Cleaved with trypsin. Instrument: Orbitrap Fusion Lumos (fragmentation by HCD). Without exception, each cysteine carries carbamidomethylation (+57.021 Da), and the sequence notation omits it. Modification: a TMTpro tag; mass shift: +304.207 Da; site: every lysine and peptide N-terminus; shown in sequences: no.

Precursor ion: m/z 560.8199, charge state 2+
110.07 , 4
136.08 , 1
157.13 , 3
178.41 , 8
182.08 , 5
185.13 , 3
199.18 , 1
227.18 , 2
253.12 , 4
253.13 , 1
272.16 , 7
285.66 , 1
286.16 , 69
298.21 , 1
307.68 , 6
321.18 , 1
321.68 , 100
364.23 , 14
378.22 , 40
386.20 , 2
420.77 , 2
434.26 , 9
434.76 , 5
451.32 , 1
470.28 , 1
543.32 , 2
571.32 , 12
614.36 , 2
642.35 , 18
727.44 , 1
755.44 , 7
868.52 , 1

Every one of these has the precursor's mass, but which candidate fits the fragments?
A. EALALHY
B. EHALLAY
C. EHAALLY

Candidate B. Count the b and y ions that match: 3 for A, 10 for B and 5 for C.

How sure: 0.99
Fragment ions: 110.07 is imm H; 136.08 is imm Y; 182.08 is y1; 253.12 is y2; 298.21 is int ALL; 378.22 is b4++; 434.26 is b1; 434.76 is b5++; 470.28 is b6++; 543.32 is a2; 571.32 is b2; 614.36 is a3; 642.35 is b3; 727.44 is a4; 755.44 is b4; 868.52 is b5